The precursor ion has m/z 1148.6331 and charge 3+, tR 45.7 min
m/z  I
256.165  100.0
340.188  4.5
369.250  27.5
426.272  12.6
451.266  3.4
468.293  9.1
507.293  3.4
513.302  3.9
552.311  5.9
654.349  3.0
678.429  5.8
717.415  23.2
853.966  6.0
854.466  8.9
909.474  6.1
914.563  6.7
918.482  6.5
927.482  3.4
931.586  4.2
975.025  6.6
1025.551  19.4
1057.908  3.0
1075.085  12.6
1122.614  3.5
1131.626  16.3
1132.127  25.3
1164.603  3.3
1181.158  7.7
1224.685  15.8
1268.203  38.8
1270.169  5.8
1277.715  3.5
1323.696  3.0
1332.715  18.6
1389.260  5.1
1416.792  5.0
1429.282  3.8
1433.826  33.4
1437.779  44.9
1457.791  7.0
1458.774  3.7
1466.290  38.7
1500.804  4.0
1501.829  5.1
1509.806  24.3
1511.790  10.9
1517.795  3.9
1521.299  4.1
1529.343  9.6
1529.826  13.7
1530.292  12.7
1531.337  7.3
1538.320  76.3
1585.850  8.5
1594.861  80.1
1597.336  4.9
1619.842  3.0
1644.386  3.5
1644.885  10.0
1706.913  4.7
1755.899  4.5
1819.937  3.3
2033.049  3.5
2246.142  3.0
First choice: (+57.02)-VVLGSGPLESSVLVTIEASDSGTGSIPRPIPPVR - 80%
Observed mass: 3442.877 Da
Peak identities: b2+ at 256.165; int PLE at 340.188; b3+ at 369.250; b4+ at 426.272; y4-NH3+ at 451.266; y4+ at 468.293; b5+ at 513.302; b6-H2O+ at 552.311; y6+ at 678.429; y14++ at 717.415; y17++ at 853.966; y17++ 13C at 854.466; y18-H2O++ at 909.474; y8-NH3+ at 914.563; y18++ at 918.482; y8+ at 931.586; y19++ at 975.025; y20++ at 1025.551; y21++ at 1075.085; y22-H2O++ at 1122.614; y22++ at 1131.626; y22++ 13C at 1132.127; y23++ at 1181.158; y24++ at 1224.685; y25++ at 1268.203; b13-H2O+ at 1277.715; y26-H2O++ at 1323.696; y26++ at 1332.715; y27++ at 1389.260; y14-NH3+ at 1416.792; y28-NH3++ at 1429.282; y14+ at 1433.826; y28++ at 1437.779; y29-NH3++ at 1457.791; y29++ at 1466.290; y30-H2O++ at 1500.804; y30++ at 1509.806; y31++ at 1538.320; b32++ at 1585.850; y32++ at 1594.861; y33++ at 1644.386; y33++ 13C at 1644.885; y17+ at 1706.913; y20-NH3+ at 2033.049

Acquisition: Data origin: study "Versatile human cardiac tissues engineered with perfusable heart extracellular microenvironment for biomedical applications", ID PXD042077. Sample species: Sus scrofa domesticus. Decellularized porcine heart extracellular matrix (HEM) hydrogel, used as a scaffold for engineered human cardiac tissues, was profiled by bottom-up proteomics. The design tests reproducibility across production batches from one donor (A#1–A#3) and across different donor hearts (A, B, C). Sample details: material: decellularized heart extracellular matrix hydrogel. The digestion used trypsin. Fragmentation: HCD; instrument: Q Exactive HF.